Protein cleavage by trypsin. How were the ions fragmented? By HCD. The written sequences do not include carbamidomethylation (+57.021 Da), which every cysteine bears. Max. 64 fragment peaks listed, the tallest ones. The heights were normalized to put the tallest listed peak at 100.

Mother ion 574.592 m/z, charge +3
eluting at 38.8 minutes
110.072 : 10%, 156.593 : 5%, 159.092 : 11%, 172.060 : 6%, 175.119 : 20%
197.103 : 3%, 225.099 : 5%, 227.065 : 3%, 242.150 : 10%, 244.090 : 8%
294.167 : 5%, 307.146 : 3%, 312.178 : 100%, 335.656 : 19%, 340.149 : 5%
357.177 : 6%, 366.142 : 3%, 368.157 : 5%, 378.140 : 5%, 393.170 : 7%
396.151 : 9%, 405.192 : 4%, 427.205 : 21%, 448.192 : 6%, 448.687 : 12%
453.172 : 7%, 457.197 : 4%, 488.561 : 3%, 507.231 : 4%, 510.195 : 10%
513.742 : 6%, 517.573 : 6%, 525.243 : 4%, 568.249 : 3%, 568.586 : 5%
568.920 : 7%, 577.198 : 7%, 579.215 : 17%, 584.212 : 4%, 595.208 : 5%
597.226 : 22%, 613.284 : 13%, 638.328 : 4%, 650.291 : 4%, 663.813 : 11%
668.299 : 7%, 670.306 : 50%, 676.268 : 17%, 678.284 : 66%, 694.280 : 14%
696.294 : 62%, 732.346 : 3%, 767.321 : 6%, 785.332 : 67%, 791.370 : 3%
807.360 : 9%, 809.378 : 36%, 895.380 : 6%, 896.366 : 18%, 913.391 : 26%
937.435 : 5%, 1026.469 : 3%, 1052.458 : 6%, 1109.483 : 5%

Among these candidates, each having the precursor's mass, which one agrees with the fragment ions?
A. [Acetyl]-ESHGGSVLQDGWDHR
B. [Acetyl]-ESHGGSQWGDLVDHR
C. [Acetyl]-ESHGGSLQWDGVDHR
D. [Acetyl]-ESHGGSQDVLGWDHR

(A)

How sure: very high
Ion assignments:
imm. H 110.072
y2 2+ 156.593
imm. W 159.092
b1 172.060
y1 175.119
internal-SH-CO 197.103
internal-SH 225.099
internal-LQ 242.150
y2-H2O 294.167
y4 2+ 307.146
y2 312.178
y5 2+ 335.656
internal-LQD 357.177
a3 368.157
b3-H2O 378.140
y6 2+ 393.170
b3 396.151
b8 2+ 405.192
y3 427.205
y7-H2O 2+ 448.192
y7-NH3 2+ 448.687
b4 453.172
y7 2+ 457.197
y13 3+ 488.561
b5 510.195
y8 2+ 513.742
y14 3+ 517.573
precursor-H2O 3+ 568.586
precursor-NH3 3+ 568.920
b6-H2O 579.215
b6 597.226
y4 613.284
y12 2+ 663.813
a7 668.299
y5 670.306
b7-H2O 678.284
b7 696.294
y13 2+ 732.346
y6-H2O 767.321
y6 785.332
b8-H2O 791.370
b8 809.378
y7-H2O 895.380
y7-NH3 896.366
y7 913.391
b9 937.435
y8 1026.469
b10 1052.458
b11 1109.483